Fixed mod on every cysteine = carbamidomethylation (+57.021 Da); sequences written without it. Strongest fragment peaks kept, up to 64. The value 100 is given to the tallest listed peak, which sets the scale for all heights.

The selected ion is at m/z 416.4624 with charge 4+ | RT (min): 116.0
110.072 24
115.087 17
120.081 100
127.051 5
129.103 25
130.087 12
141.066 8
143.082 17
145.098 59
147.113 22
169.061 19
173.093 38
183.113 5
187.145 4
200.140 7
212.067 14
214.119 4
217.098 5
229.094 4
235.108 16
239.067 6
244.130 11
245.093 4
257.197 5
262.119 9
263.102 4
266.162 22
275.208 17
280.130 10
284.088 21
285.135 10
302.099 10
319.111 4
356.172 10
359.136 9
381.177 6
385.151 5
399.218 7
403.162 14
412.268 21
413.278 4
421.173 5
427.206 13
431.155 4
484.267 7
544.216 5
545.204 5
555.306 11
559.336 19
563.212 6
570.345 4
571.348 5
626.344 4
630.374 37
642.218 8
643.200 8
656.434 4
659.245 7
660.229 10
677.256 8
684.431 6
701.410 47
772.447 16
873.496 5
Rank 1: EGDFNNLTAAAFHKK
Confidence in the match: 99%
Alternative assignments: none in contention
Modifications: none
Monoisotopic mass: 1661.8162 Da
Precursor error: +2.6 ppm
Share of listed intensity explained: 78%
Observed mass: 1661.820 Da
Ion assignments: imm. F (120.081), int TA-CO (145.098), y6 (701.410), int TA (173.093), y5 (630.374), y1-H2O (129.103), imm. H (110.072), y1 (147.113), int HK (266.162), y3 (412.268), b3-H2O (284.088), b2-H2O (169.061), y4 (559.336), int AA-CO (115.087), y2 (275.208), int AA (143.082), int DF-CO (235.108), y7 (772.447), y1-NH3 (130.087), int TAA (244.130), int FH (285.135), int AFH (356.172), b3 (302.099), b6-NH3 (660.229), int FN (262.119), b6 (677.256), b6-H2O (659.245), int AFHK (484.267), b5 (563.212), b5-H2O (545.204), y8 (873.496), y2-H2O (257.197), int DF (263.102), int NN (229.094), int AAA (214.119), b4-H2O (431.155)

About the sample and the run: The specimen is from Homo sapiens. Recorded for this sample: strain: HEK293T; material: cells; method: Q Exactive, data-dependent MS/MS. The proteins underwent trypsin digestion. The method of fragmentation was HCD.